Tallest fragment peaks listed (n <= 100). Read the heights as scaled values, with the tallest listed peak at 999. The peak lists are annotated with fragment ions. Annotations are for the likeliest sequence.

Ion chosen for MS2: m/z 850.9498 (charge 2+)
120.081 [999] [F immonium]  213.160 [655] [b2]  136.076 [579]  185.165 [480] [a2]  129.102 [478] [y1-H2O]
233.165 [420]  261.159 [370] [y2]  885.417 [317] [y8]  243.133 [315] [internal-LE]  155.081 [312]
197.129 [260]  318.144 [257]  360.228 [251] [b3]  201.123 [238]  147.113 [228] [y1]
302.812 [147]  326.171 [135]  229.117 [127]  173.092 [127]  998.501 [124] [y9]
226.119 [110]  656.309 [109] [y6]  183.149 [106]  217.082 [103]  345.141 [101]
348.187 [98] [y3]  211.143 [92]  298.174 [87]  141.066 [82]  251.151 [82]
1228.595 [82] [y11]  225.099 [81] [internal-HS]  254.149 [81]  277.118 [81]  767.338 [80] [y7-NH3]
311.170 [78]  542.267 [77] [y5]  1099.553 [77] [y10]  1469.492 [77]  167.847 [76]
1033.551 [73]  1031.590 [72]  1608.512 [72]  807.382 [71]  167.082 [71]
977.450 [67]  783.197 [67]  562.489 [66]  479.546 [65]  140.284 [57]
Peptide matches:
#1 VLFLETLTQNGHSNK [0.99]
Modified residues: none
Theoretical neutral mass: 1699.8893 Da
Error: -2.5 ppm
Explained intensity: 52%
Cleavages seen: 11 of 14
Protein: Leucine aminopeptidase 2 (LAP2, Q10740)
Protein's organism: Saccharomyces cerevisiae

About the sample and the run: In terms of species, the sample is from Saccharomyces cerevisiae. The sample: medium: YPD. Digestion protease: trypsin. The instrument in this experiment was Q Exactive HF.